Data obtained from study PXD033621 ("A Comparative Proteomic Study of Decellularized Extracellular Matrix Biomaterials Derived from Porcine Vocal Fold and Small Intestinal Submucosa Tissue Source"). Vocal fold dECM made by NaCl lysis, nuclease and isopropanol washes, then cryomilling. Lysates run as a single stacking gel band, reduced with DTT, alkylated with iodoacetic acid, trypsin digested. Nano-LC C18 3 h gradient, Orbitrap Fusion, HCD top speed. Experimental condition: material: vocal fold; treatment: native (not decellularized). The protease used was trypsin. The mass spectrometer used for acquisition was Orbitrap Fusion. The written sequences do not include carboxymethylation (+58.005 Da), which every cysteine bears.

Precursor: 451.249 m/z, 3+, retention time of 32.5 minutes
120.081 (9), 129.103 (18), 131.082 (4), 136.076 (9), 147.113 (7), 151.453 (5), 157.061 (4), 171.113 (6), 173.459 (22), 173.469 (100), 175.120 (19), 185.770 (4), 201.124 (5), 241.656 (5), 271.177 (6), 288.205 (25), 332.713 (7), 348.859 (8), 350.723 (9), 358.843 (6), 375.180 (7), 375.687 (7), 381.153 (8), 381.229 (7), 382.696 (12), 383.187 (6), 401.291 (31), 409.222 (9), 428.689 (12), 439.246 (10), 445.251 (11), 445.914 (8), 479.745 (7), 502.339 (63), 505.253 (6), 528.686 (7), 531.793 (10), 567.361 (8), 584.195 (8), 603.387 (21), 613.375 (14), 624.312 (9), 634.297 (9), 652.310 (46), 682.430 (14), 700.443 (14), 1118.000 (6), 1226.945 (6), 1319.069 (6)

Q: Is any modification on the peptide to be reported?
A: No, there is none to report.

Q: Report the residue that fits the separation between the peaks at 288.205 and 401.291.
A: Measured gap 113.086 versus residue mass 113.084: a match to leucine or isoleucine (L/I).

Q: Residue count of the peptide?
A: The peptide has 13 residues.

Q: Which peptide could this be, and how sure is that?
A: ASLHGGEPTTILR (prob. 99%)

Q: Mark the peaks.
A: 175.12: y1; 288.21: y2; 401.29: y3; 502.34: y4; 603.39: y5; 700.44: y6; 350.72: y6(2+); 409.22: b4; 652.31: b7; 271.18: y2-NH3; 682.43: y6-H2O; 531.79: y10-H2O(2+); 505.25: b6-H2O; 634.30: b7-H2O; 131.08: a2; 381.23: a4; 624.31: a7; 445.25: p-H2O(3+); 201.12: int(SL); 381.15: int(HGGE)